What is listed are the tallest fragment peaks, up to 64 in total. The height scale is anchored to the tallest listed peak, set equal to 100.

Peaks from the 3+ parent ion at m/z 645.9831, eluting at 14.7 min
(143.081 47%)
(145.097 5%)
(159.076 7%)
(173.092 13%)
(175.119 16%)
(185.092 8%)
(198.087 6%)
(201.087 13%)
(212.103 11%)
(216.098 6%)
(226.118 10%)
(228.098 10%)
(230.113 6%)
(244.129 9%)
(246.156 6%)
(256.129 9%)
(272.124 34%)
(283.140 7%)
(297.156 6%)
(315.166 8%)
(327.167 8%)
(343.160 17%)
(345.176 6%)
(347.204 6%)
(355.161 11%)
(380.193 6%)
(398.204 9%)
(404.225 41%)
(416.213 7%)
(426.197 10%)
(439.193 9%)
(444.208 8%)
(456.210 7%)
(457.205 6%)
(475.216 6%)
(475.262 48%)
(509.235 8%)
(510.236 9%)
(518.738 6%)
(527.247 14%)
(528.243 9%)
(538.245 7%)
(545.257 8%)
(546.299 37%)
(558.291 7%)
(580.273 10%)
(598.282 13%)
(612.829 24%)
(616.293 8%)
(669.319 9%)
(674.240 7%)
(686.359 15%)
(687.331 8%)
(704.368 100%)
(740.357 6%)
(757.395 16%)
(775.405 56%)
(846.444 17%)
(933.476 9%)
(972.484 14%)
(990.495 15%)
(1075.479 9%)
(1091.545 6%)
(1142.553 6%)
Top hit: unassigned
Neutral mass: 1934.927 Da

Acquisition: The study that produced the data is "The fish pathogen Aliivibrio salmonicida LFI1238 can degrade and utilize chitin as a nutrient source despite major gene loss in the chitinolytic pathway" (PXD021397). This one is from Aliivibrio salmonicida LFI1238. Recorded for this sample: strain: LFI1238; medium: minimal medium with 1% beta-chitin as sole carbon source; time: mid-exponential phase. Peptides were generated by digestion with trypsin. The instrument in this experiment was Q Exactive; ions were fragmented by HCD.